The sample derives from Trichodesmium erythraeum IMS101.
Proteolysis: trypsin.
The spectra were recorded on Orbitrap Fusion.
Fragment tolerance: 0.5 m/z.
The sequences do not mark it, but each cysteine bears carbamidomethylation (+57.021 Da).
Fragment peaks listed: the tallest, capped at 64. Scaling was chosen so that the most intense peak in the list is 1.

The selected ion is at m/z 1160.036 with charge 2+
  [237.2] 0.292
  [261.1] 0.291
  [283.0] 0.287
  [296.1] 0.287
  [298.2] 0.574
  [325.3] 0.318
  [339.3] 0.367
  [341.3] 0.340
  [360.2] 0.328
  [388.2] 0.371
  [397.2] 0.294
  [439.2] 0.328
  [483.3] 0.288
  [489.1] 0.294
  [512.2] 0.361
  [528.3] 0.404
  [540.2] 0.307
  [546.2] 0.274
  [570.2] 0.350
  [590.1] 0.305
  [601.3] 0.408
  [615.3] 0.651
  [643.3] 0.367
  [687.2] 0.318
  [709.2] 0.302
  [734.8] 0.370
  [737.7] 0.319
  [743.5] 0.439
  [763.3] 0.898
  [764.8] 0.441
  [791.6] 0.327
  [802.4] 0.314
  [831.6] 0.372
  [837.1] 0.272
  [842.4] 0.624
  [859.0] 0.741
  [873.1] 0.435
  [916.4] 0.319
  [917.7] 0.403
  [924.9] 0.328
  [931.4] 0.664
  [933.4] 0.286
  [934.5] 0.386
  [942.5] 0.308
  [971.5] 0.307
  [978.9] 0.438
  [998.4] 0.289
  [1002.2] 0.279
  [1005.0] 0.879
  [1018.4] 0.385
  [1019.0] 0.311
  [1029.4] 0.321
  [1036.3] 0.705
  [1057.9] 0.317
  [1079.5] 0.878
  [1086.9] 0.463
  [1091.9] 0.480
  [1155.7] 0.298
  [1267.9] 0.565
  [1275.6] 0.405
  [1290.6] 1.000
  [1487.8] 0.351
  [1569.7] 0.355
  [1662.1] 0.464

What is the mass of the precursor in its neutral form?
2318.057 Da, which is the difference m/z − 1.00728 multiplied by 2.

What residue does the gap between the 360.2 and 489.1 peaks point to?
Subtraction gives 128.9, which matches the residue mass of glutamate (E) (129.0).

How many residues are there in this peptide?
It has 19 residues.

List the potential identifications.
1) TYCDFM[+15.9949]PVPIKFEGEEVNK, 0.99

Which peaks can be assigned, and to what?
1079.5 y(9) | 931.4 b(7) | 743.5 y(13)(2+) | 360.2 y(3) | 687.2 b(5) | 540.2 b(4) | 397.2 a(3) | 489.1 y(4) | 237.2 a(2) | 261.1 y(2) | 933.4 y(8)-H2O | 1002.2 a(8)